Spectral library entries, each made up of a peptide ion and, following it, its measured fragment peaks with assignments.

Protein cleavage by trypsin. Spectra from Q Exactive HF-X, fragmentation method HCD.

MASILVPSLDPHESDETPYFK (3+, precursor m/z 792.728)
    1373.809; 97
    1371.660; 87
    1354.717; 259
    1349.619; 354 = y(11)
    1275.618; 107
    1260.719; 95
    1241.634; 275
    1159.673; 86
    1140.576; 178
    1115.505; 100 = y(9)
    1058.616; 125
    1011.538; 195
    961.488; 113
    930.948; 233 = y(16)²⁺
    928.499; 94
    898.453; 344
    881.413; 999 = y(15)²⁺
    774.404; 90
    751.383; 118
    743.382; 107
    675.312; 403 = y(11)²⁺
    668.442; 102
    637.336; 87 = y(5)-H2O
    626.784; 90 = y(10)²⁺
    555.293; 90
    554.304; 233 = y(4)
    516.293; 100 = b(5)
    498.282; 84 = b(5)-H2O
    413.208; 530 = internal-PSLD
    403.205; 115 = b(4)
    385.246; 112
    385.190; 203 = b(4)-H2O
    375.209; 106 = a(4)
    357.201; 105
    343.202; 179
    328.190; 98
    314.211; 216 = internal-SIL
    298.176; 94
    294.185; 200 = y(2)
    290.120; 228 = b(3)
    272.109; 310 = b(3)-H2O
    235.118; 100
    230.116; 840
    227.178; 120
    214.121; 227
    213.162; 156
    203.087; 213 = b(2)
    201.126; 147
    199.183; 122
    197.131; 130
    195.079; 118
    186.126; 251
    185.167; 236
    185.094; 104
    175.092; 229 = a(2)
    173.130; 137
    171.151; 95
    169.135; 86
    159.093; 129
    147.115; 150 = y(1)
    129.104; 146 = y(1)-H2O
    120.082; 162 = imm(F)
    119.083; 215
    104.054; 112 = imm(M)
Certainty: fairly high

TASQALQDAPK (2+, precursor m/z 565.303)
    1002.485; 88
    1001.509; 110
    1000.488; 159
    958.498; 429
    957.512; 453 = y(9)
    903.420; 75
    872.492; 108
    871.458; 100
    870.470; 149 = y(8)
    853.435; 101
    819.352; 117
    794.364; 151
    793.350; 94
    783.397; 89
    773.404; 79
    742.419; 778 = y(7)
    720.290; 167
    672.374; 97
    671.380; 456 = y(6)
    665.311; 107
    589.344; 69
    558.294; 200 = y(5)
    557.281; 77
    556.292; 163 = prec-H2O²⁺
    555.785; 96
    541.267; 98 = y(5)-NH3
    501.286; 181
    499.763; 87
    484.253; 102
    430.230; 152 = y(4)
    427.235; 70 = y(8)-NH3²⁺
    426.738; 70 = y(8)-H2O²⁺
    386.216; 139
    315.207; 207 = y(3)
    313.152; 116
    300.954; 112
    287.136; 142 = internal-ASQ
    260.125; 109 = b(3)
    244.167; 425 = y(2)
    244.135; 70
    234.146; 99
    226.156; 120 = y(2)-H2O
    226.120; 100
    217.083; 106
    216.100; 289 = internal-SQ
    201.090; 73
    199.073; 72
    189.088; 85
    185.131; 151 = internal-AL
    175.120; 119
    173.129; 93
    173.094; 778 = b(2)
    171.115; 80
    157.135; 286 = internal-AL-CO
    155.083; 74 = b(2)-H2O
    147.115; 318 = y(1)
    145.099; 999 = a(2)
    136.076; 229
    130.088; 180 = y(1)-NH3
    129.104; 759 = y(1)-H2O
    120.082; 72
    110.072; 96
    105.067; 100
    101.072; 178 = imm(Q)
Certainty: high

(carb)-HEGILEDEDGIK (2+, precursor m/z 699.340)
    1217.605; 366 = y(11)
    1199.587; 66 = y(11)-H2O
    1184.632; 69
    1183.570; 67
    1155.599; 137
    1095.468; 83
    1088.561; 472 = y(10)
    1031.539; 111 = y(9)
    1026.562; 111
    1010.496; 83
    918.454; 679 = y(8)
    912.508; 246
    911.504; 173
    805.366; 288 = y(7)
    705.334; 64
    690.826; 293 = prec-NH3²⁺
    689.871; 301
    681.346; 94
    677.836; 999
    676.324; 200 = y(6)
    668.829; 88
    586.337; 67
    576.287; 92
    561.297; 125 = y(5)
    529.296; 79
    480.227; 99 = b(4)
    463.199; 366
    437.221; 91
    435.205; 354
    432.248; 100 = y(4)
    367.140; 190 = b(3)
    359.208; 226
    350.113; 577
    324.137; 71
    317.222; 329 = y(3)
    310.118; 224 = b(2)
    293.090; 109
    267.112; 305
    249.102; 81
    245.080; 63 = internal-ED
    244.169; 82
    242.153; 106
    239.117; 68
    225.127; 66
    214.157; 199
    214.122; 63
    213.163; 80
    201.126; 87
    201.090; 70
    197.131; 107
    186.126; 133
    185.167; 162
    181.075; 435 = b(1)
    175.122; 71
    173.131; 75
    153.079; 352 = a(1)
    147.115; 328 = y(1)
    136.077; 202
    130.088; 152 = y(1)-NH3
    129.104; 370 = y(1)-H2O
    120.083; 80
    110.073; 439 = imm(H)
    102.057; 103 = imm(E)
    101.073; 73
Certainty: fairly high